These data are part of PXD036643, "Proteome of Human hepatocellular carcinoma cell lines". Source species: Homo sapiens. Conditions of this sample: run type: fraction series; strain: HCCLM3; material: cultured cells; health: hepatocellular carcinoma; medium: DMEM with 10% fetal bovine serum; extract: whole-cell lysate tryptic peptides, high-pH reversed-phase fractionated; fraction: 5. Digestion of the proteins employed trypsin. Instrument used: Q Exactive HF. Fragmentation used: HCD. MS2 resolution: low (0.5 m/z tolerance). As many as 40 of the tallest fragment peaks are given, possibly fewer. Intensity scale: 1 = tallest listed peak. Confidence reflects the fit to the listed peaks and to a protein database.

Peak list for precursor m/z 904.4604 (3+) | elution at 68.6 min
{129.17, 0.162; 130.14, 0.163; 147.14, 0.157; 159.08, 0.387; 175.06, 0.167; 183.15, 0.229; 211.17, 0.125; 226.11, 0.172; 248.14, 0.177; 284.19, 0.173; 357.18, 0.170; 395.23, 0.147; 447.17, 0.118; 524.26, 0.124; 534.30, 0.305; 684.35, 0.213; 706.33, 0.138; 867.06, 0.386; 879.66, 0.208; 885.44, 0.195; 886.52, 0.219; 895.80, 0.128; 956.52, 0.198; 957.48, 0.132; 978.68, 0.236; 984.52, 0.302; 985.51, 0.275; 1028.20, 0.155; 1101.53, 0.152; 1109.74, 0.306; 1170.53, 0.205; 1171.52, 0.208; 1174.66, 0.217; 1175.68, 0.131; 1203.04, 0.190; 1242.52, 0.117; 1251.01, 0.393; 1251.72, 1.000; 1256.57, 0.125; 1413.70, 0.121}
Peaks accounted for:
175.06 → y1 +R
534.30 → y4 +FVL
706.33 → y6 +GD
1174.66 → y10
879.66 → y15^2
978.68 → y17^2 +VV
1028.20 → y18^2 +V
1109.74 → y19^2 +Y
1203.04 → y21^2 +GE
1251.01 → y22^2 +P
867.06 → y23^3 +P
211.17 → b2 +LP
183.15 → a2 or b4^2
1175.68 → y10 13C
Candidate: LPPGEYVVVPSTFEPNKEGDFVLR plus a sodium ion in place of a proton (+21.982 Da), site not determined, 0.40 / none of these, 0.60
Neutral mass: 2710.359 Da